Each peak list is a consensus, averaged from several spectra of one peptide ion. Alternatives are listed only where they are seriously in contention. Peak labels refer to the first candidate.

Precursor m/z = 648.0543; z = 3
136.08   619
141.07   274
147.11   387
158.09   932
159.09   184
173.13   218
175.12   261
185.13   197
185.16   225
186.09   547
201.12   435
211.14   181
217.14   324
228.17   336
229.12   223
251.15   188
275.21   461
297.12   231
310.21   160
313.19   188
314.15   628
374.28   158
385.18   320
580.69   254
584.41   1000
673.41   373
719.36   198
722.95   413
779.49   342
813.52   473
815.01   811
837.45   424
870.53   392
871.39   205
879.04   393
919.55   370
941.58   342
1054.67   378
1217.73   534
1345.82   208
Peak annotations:
y5	584.41
a2	158.09
y14^2	815.01
b3	314.15
Y immonium	136.08
b2	186.09
y10	1217.73
y7	813.52
y2	275.21
y12^2	722.95
y15^2	879.04
y15-17^2	870.53
y1	147.11
y9	1054.67
y11^2	673.41
y13^2	779.49
y8	941.58
internal-VK	228.17
b4	385.18
b3-17	297.12
y11	1345.82
internal-AI	185.13
internal-QAI	313.19
internal-PL	211.14
internal-PLV	310.21
y3	374.28
Top hit: NAQAIVKYLQTQPLVKK
Probability correct: 0.99
Not ruled out: nothing close
Calculated mass: 1941.1411 Da; From protein: Cystathionine gamma-synthase (metB, P00935); Protein positions: 258-274; Organism: Escherichia coli

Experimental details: Biological source: Escherichia coli. Note that fragmentation was by HCD.